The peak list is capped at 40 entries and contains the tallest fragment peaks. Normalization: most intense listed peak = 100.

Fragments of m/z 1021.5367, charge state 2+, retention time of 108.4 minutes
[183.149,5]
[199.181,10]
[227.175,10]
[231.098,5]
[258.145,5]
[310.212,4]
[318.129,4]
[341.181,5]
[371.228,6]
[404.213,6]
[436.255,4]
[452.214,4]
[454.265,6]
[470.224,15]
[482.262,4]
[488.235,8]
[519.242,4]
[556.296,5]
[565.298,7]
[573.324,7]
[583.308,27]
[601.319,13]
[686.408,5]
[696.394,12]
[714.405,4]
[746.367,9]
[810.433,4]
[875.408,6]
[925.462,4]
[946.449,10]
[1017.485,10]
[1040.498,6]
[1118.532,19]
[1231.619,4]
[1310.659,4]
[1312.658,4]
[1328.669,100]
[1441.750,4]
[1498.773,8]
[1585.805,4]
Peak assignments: 404.213 (y4), 519.242 (y5 +D), 746.367 (y7 +NL), 875.408 (y8 +E), 946.449 (y9 +A), 1017.485 (y10 +A), 1118.532 (y11 +T), 1231.619 (y12 +I), 1328.669 (y13 +P), 1441.750 (y14 +L), 1498.773 (y15 +G), 1585.805 (y16 +S), 227.175 (b2 +IL), 601.319 (b6), 714.405 (b7 +L), 1310.659 (y13-H2O), 310.212 (b3-H2O), 583.308 (b6-H2O), 696.394 (b7-H2O), 199.181 (a2), 573.324 (a6), 686.408 (a7), 231.098 (internal TE), 258.145 (internal SGL), 318.129 (internal TES), 454.265 (internal PITAA)
Assignment: ILTESGLPITAAENLDDAAK
Confidence: 99%
Runners-up: none in contention
Modifications: none
Monoisotopic mass: 2041.0579 Da
Precursor mass error: +0.5 ppm
Share of listed intensity explained: 79%
Backbone bonds with an ion: 13 of 19
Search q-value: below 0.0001
Protein's organism: Dicentrarchus labrax
Observed mass: 2041.059 Da

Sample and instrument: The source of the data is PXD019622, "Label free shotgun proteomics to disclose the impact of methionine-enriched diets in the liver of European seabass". Organism(s): Dicentrarchus labrax. Conditions of this sample: material: liver; time: 85 days of feeding. The proteins had been digested by trypsin. Instrument: Q Exactive.